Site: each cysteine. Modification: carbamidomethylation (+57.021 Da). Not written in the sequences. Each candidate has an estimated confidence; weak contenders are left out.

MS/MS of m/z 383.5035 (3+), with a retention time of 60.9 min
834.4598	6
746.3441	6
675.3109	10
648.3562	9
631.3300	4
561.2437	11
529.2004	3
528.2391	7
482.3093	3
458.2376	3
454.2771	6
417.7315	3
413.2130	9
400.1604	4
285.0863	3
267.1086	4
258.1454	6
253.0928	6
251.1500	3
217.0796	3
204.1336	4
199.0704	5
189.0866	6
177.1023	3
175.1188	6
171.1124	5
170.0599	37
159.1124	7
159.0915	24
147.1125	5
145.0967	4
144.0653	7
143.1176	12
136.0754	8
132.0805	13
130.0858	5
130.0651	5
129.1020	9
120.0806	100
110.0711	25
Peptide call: WDTAFDHEK (99%)
Modified residues: none | Chemical formula: C52H69N13O17 | Matched intensity: 59% | Backbone bonds with an ion: 5 of 8 | Protein match: DNA mismatch repair protein Msh6 (Msh6, P54276) | Measured neutral mass: 1147.489 Da | Residues the ladder does not order: W1-T3, H7-E8
Marked peaks: 110.0711 = imm. H | 120.0806 = imm. F | 129.1020 = y1-H2O | 130.0858 = y1-NH3 | 147.1125 = y1 | 159.0915 = imm. W | 189.0866 = int(DT-CO) | 199.0704 = int(DT-H2O) | 217.0796 = int(DT) | 253.0928 = int(DH) | 258.1454 = y2-H2O | 267.1086 = int(HE) | 400.1604 = int(FDH) | 413.2130 = y3 | 528.2391 = y4 | 529.2004 = int(FDHE) | 675.3109 = y5 | 746.3441 = y6

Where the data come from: The sample analysed here came from Mus musculus. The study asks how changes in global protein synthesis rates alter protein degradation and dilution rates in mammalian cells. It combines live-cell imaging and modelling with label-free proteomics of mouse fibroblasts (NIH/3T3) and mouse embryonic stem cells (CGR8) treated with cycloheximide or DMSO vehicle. Digestion: trypsin. Instrument and fragmentation method: Orbitrap Exploris 480, HCD.